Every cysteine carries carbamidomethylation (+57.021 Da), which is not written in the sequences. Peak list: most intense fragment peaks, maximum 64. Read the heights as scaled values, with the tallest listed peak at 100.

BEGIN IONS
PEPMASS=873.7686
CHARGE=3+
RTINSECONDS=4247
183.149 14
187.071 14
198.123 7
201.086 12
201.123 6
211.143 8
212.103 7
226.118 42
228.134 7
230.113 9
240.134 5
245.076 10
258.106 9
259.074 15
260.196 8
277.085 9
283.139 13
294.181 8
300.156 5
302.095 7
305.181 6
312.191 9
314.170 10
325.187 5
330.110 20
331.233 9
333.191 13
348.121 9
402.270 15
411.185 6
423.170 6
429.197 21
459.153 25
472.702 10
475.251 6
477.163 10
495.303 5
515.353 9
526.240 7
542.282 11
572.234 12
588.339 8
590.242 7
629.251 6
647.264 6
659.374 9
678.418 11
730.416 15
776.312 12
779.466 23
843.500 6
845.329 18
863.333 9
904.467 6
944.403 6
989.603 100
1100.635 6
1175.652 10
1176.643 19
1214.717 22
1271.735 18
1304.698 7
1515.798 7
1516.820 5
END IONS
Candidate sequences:
- EM(ox)AELGESVAADEGPQPITYLAALK [99%]
Calculated monoisotopic mass: 2618.2785 Da; Share of listed intensity explained: 78%; Bonds covered: 17 of 24; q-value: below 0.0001; Protein match: Major facilitator superfamily (MFS) profile domain-containing protein (PHATRDRAFT_43611, B7FSU9); Taxon: Phaeodactylum tricornutum; Precursor neutral mass: 2618.284 Da; Stretches of unproven order: E1-M2, V9-A11, D12-E13, P15-Q16, P17-I18, L24-K25
Assignments:
  183.149 int PI-CO
  187.071 int GE
  198.123 int PQ-CO
  201.086 int AE
  211.143 int PI
  226.118 int PQ
  245.076 int DE
  258.106 int AAD
  259.074 b(2)-H2O
  260.196 y(2)
  277.085 b(2)
  283.139 int GPQ
  294.181 int PIT-H2O
  300.156 int ELG
  302.095 int DEG
  312.191 int PIT
  314.170 int AEL
  330.110 b(3)-H2O
  331.233 y(3)
  348.121 b(3)
  402.270 y(4)
  429.197 int ELGE
  459.153 b(4)-H2O
  475.251 int PITY
  477.163 b(4)
  495.303 y(9) 2+
  515.353 y(5)
  572.234 b(5)-H2O
  588.339 int PITYL
  590.242 b(5)
  629.251 b(6)-H2O
  647.264 b(6)
  659.374 int PITYLA
  678.418 y(6)
  776.312 b(7)
  779.466 y(7)
  845.329 b(8)-H2O
  863.333 b(8)
  944.403 b(9)-H2O
  989.603 y(9)
  1100.635 y(10)-NH3
  1214.717 y(11)
  1271.735 y(12)
  1515.798 y(14)

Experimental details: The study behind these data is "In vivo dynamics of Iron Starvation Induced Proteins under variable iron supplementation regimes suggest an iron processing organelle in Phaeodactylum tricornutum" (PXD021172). organism=Phaeodactylum tricornutum. Sample conditions: material: cells. The proteins underwent trypsin digestion. The instrument in this experiment was Q Exactive Plus.